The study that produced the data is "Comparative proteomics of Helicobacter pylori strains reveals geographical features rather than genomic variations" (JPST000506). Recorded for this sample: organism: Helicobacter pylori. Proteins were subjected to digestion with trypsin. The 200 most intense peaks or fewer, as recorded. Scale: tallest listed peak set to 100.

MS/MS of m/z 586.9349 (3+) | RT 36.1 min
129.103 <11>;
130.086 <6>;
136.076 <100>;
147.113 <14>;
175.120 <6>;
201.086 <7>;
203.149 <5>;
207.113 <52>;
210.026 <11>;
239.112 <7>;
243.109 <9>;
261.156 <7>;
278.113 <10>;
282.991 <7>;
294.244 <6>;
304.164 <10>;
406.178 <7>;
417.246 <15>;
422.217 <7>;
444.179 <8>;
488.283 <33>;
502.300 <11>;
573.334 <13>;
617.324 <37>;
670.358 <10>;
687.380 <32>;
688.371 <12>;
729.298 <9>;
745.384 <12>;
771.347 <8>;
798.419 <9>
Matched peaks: y1 at 147.11 | y2 at 261.16 | y4 at 502.30 | y5 at 573.33 | y6 at 687.38 | b2 at 278.11 | b3 at 406.18 | y1-H2O at 129.10 | y1-NH3 at 130.09 | y6-NH3 at 670.36 | y7-NH3 at 798.42 | int(NQ) at 243.11 | immonium Y at 136.08
Peptide call: YNQM(ox)NNYQNALQNK 99%
Modified residues: oxidation on M4
Chemical formula: C73H111N23O26S
Error: +2.1 ppm
Matched intensity: 49%
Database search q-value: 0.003
Precursor neutral mass: 1757.783 Da
Order not shown by the fragments: Y1-N2, M4-Q8, L11-Q12